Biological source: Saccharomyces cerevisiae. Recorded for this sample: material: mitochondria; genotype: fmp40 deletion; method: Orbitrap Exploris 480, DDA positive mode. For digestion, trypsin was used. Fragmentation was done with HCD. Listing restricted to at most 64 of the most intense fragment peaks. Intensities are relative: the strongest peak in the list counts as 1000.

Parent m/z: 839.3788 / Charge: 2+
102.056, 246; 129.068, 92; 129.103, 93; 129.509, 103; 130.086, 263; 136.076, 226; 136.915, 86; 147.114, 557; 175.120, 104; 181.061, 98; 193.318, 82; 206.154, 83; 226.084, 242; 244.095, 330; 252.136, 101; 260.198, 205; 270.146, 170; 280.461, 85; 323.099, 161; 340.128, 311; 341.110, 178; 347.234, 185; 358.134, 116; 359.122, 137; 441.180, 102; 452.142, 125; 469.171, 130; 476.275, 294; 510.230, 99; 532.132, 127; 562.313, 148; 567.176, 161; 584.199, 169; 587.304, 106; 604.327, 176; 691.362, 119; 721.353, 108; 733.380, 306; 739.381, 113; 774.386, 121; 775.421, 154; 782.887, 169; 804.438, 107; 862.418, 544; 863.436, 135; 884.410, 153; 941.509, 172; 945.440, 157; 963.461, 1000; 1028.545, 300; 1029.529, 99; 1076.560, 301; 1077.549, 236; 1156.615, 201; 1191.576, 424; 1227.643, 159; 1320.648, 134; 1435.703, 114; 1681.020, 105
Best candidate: ENNEDLTEEQSEIK - firm
Modifications: none; Monoisotopic mass: 1676.7377 Da; Precursor mass error: +3.2 ppm; Explained intensity: 56%; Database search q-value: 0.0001; From protein: GrpE protein homolog, mitochondrial (MGE1, P38523); Measured neutral mass: 1676.743 Da
Annotated peaks: 147.114 y(1) | 260.198 y(2) | 476.275 y(4) | 604.327 y(5) | 733.380 y(6) | 862.418 y(7) | 963.461 y(8) | 1076.560 y(9) | 1191.576 y(10) | 244.095 b(2) | 358.134 b(3) | 129.103 y(1)-18 | 130.086 y(1)-17 | 587.304 y(5)-17 | 945.440 y(8)-18 | 226.084 b(2)-18 | 340.128 b(3)-18 | 341.110 b(3)-17 | 469.171 b(4)-18 | 584.199 b(5)-18 | 102.056 a(1) | 359.122 int. NED